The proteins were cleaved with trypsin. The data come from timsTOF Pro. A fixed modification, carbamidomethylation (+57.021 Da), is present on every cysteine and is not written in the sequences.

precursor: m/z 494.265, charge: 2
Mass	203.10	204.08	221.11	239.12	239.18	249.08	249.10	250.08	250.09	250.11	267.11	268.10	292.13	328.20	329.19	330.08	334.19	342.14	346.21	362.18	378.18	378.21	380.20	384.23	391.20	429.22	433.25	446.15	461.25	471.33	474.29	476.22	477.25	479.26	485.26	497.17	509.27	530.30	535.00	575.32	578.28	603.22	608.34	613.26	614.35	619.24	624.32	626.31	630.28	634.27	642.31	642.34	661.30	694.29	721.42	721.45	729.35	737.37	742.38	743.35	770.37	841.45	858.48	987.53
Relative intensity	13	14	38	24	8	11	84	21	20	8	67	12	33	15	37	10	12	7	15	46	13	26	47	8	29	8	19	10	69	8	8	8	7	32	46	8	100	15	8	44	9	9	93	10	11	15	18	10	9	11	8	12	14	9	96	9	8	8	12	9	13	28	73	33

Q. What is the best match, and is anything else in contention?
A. EHLVYQAK
Probability correct: 0.99

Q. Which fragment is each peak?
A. y3 (346.21), y4 (509.27), y5 (608.34), y6 (721.42), y7 (858.48), b2 (267.11), b3 (380.20), b4 (479.26), b5 (642.34), b6 (770.37), y3-H2O (328.20), y3-NH3 (329.19), y7-NH3 (841.45), b2-H2O (249.10), b3-H2O (362.18), b4-H2O (461.25), b5-H2O (624.32), a2 (239.12), prec-H2O^2 (485.26), prec (987.53), int YQ (292.13), int VYQ (391.20)